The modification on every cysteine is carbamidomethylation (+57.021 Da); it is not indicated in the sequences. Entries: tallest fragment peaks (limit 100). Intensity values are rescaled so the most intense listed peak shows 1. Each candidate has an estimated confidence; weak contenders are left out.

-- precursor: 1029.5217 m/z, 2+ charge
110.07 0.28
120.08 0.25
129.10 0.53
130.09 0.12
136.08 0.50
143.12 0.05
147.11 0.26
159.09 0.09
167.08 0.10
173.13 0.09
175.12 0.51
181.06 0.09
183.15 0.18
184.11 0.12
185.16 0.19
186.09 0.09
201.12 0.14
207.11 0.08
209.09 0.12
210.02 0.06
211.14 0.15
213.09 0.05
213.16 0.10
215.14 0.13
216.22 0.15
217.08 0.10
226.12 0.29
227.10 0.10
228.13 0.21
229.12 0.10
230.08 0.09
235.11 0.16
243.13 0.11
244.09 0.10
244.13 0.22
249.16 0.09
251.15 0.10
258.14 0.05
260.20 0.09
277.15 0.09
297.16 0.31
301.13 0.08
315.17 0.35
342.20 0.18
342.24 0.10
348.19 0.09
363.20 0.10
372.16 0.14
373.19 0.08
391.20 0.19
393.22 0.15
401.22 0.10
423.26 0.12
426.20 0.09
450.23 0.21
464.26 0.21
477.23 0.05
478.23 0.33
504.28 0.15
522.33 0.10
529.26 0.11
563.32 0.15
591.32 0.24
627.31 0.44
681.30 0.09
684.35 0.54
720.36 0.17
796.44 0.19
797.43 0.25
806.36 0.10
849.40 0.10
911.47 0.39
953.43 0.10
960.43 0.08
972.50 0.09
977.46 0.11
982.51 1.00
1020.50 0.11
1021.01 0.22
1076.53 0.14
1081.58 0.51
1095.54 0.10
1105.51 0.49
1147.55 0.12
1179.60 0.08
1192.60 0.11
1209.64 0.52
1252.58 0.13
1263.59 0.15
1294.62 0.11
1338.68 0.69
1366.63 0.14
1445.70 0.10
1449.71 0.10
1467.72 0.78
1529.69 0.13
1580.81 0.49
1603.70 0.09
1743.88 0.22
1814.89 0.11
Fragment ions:
y1	175.12
y3	393.22
y4	464.26
y6	684.35
y7	797.43
y8	911.47
y9	982.51
y10	1081.58
y11	1209.64
y12	1338.68
y13	1467.72
y14	1580.81
y15	1743.88
y16	1814.89
b2	244.13
b3	315.17
b4	478.23
b5	591.32
b6	720.36
b7	849.40
b8	977.46
b9	1076.53
y11-NH3	1192.60
y13-H2O	1449.71
b2-H2O	226.12
b2-NH3	227.10
b3-H2O	297.16
b8-NH3	960.43
a4	450.23
a5	563.32
precursor-NH3^2	1021.01
int(AN)	186.09
int(AY-CO)	207.11
int(IE-CO)	215.14
int(QV)	228.13
int(AY)	235.11
int(IE)	243.13
int(YI-CO)	249.16
int(YI)	277.15
int(AYI)	348.19
int(KAY)	363.20
int(AYIE)	477.23
imm. F	120.08
imm. Y	136.08
Proposed sequence: DKAYIEEQVANLGYAFAR
Certainty: near certain, 99%
Mods: none
Chemical formula: C93H140N24O29
Matched intensity: 60%
Bonds covered: 14 of 17
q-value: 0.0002
Order not shown by the fragments: D1-K2, G13-Y14, F16-A17

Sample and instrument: Digest: trypsin.